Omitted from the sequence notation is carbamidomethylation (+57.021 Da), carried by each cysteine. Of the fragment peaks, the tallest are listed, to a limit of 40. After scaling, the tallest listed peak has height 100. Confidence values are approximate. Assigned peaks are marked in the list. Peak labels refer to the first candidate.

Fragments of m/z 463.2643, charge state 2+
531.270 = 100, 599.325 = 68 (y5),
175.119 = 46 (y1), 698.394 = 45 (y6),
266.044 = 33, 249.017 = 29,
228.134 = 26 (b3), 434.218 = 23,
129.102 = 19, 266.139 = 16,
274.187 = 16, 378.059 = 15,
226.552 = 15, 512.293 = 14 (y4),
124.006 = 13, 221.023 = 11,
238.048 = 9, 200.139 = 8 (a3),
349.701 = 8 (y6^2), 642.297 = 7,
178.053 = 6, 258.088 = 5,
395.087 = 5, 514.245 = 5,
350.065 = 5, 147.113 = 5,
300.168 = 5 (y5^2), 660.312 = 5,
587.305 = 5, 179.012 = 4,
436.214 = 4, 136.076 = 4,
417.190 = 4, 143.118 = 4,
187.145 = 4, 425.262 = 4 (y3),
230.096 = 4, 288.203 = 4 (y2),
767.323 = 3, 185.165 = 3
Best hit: GGIVSSHIR (very strong)
Modifications: none; Molecular formula: C39H68N14O12; Precursor error: -0.1 ppm; Explained intensity: 37%; Taxon: Fervidobacterium pennivorans; Order not shown by the fragments: G1-I3

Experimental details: Taxon: Fervidobacterium pennivorans DSM 9078. Sample details: strain: DSM 9078; genome: CP003260. Proteolysis: trypsin. Run on Orbitrap Exploris 480.